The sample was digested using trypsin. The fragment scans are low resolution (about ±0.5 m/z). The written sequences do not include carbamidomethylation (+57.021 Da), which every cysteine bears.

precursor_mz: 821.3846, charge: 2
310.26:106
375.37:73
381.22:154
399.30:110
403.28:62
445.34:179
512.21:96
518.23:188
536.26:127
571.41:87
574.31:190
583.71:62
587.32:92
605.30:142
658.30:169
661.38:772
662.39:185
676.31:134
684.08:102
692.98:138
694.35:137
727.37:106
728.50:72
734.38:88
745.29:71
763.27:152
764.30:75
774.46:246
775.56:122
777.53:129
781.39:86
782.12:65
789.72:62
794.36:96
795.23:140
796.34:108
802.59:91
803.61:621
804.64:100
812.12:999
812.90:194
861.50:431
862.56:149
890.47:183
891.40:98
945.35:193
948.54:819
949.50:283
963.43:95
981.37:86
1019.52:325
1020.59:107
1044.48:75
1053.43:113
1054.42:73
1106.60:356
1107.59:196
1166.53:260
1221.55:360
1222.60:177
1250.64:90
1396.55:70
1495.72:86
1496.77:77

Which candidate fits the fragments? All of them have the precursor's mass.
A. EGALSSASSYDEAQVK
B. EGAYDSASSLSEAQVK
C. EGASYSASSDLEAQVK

B - EGAYDSASSLSEAQVK. b and y ions matched in the spectrum: 6 for A, 17 for B and 7 for C.

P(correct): 0.99
Fragment assignments:
prec-H2O²⁺	812.12
y9	948.54
y6	661.38
y8	861.50
y12	1221.55
y11	1106.60
y10	1019.52
y9 isotope	949.50
y7	774.46
y11 isotope	1107.59
y5	574.31
b5-H2O	518.23
y6 isotope	662.39
y4	445.34
y12 isotope	1222.60
b8-H2O	763.27
y8 isotope	862.56
b6-H2O	605.30
y13²⁺	692.98
b7	694.35
b7-H2O	676.31
b5	536.26
y7 isotope	775.56
y10 isotope	1020.59
b10-H2O	963.43
b13-H2O	1250.64
b10	981.37
b15	1495.72
b8	781.39
b15 isotope	1496.77
b14	1396.55
b4-H2O	403.28